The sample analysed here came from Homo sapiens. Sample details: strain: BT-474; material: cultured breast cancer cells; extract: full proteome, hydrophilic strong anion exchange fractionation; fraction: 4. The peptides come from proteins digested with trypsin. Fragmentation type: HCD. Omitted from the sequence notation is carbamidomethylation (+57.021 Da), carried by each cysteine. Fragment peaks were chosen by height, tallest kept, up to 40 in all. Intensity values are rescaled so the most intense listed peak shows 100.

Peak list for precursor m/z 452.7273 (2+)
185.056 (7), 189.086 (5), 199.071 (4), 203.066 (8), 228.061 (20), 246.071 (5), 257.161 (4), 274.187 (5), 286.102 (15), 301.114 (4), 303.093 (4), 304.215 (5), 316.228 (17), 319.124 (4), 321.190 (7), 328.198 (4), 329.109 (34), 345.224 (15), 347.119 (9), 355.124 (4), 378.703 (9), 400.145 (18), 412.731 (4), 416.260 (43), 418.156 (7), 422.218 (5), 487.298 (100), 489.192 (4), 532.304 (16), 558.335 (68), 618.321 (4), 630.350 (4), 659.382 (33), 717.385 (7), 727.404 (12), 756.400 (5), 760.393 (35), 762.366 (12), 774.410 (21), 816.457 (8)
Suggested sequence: [+43.0058]-SDTAAAAVR (prob. 99%)
Chemical formula: C35H61N13O15
Precursor mass error: -1.1 ppm
Backbone bonds with an ion: 7 of 8
Protein's organism: Homo sapiens
Neutral mass: 903.440 Da
Annotation: 274.187 y2, 345.224 y3, 416.260 y4, 487.298 y5, 558.335 y6, 659.382 y7, 774.410 y8, 246.071 b2, 347.119 b3, 418.156 b4, 489.192 b5, 257.161 y2-NH3, 328.198 y3-NH3, 321.190 y7-H2O 2+, 756.400 y8-H2O, 378.703 y8-H2O 2+, 228.061 b2-H2O, 329.109 b3-H2O, 400.145 b4-H2O, 319.124 a3